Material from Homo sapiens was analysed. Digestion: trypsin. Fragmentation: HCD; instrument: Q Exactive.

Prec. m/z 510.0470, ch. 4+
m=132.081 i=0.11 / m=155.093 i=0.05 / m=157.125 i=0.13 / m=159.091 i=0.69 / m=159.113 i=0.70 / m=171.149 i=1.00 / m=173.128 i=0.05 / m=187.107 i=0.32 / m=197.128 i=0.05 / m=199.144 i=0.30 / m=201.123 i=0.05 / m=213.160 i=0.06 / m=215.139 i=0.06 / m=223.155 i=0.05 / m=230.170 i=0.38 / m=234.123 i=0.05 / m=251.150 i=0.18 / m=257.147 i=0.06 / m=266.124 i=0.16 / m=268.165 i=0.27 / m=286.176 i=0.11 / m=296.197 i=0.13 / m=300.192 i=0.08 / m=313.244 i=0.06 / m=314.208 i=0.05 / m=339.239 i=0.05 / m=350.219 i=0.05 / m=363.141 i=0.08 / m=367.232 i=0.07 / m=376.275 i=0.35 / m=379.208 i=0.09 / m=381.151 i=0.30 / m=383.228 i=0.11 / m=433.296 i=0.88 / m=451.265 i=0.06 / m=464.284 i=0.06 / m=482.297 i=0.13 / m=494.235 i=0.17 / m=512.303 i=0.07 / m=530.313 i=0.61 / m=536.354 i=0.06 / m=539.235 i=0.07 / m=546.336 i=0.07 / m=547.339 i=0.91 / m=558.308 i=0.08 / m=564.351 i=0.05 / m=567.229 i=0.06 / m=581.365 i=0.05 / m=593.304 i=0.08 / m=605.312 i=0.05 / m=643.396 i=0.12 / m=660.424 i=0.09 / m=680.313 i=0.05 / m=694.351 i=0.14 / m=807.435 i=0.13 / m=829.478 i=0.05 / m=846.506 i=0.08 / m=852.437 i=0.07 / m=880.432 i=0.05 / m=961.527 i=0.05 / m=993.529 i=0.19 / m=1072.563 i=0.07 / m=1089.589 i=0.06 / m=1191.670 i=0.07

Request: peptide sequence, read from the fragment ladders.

The uncharged mass of the precursor at m/z 510.0470 (4+) is 2036.159 Da.

In the y series, reading runs from the C-terminus and begins at water plus a proton (19.018):
y1 376.275: +357.257 = K(+229.16)
y2 433.296: +57.021 = G
y3 547.339: +114.043 = N
y4 660.424: +113.085 = L/I
y5 846.506: +186.082 = W
y6 961.527: +115.021 = D
y7 1089.589: +128.062 = Q
Remainder from the last y ion to MH+: 947.58 = a stretch that the mass alone does not identify

We read the b series from the N-terminus, starting from a proton (1.007):
b2 199.144: +198.137 = possibly V + V
b3 286.176: +87.032 = S
b 1191.670: +905.494 = a stretch that the mass alone does not identify

Across the two ladders, b 286.176 to the complement of y 1089.589: 662.41 = a stretch that the mass alone does not identify

Together the steps give [198.137]S[662.41]QDWLNGK(tmt), with each open stretch written as its mass. L stands for leucine or isoleucine, which have the same mass.

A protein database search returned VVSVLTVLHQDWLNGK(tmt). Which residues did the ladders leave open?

198.137 = VV (calculated 198.137)
662.41 = VLTVLH (calculated 662.412)
Calculated mass 2036.162 Da; observed 2036.159 Da.

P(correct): 0.99
Marked peaks: 159.09 -> W immonium, 159.11 -> VS-CO internal, 171.15 -> a2, 173.13 -> TV-CO internal, 187.11 -> VS internal, 197.13 -> LT-H2O internal, 199.14 -> b2, 201.12 -> TV internal, 213.16 -> VL internal, 215.14 -> LT internal, 223.16 -> LH-CO internal, 230.17 -> tag ion, 251.15 -> LH internal, 266.12 -> HQ internal, 268.17 -> b3-H2O, 286.18 -> b3, 296.20 -> VLT-H2O internal, 300.19 -> SVL internal, 314.21 -> VLT internal, 350.22 -> VLH internal, 367.23 -> b4-H2O, 376.28 -> y1, 379.21 -> LHQ internal, 381.15 -> HQD internal, 433.30 -> y2, 451.27 -> TVLH internal, 494.24 -> LHQD internal, 530.31 -> y3-NH3, 547.34 -> y3, 567.23 -> HQDW internal, 581.37 -> b6-H2O, 605.31 -> y8-NH3²⁺, 643.40 -> y4-NH3, 660.42 -> y4, 829.48 -> y5-NH3, 846.51 -> y5, 961.53 -> y6, 1072.56 -> y7-NH3, 1089.59 -> y7, 1191.67 -> b11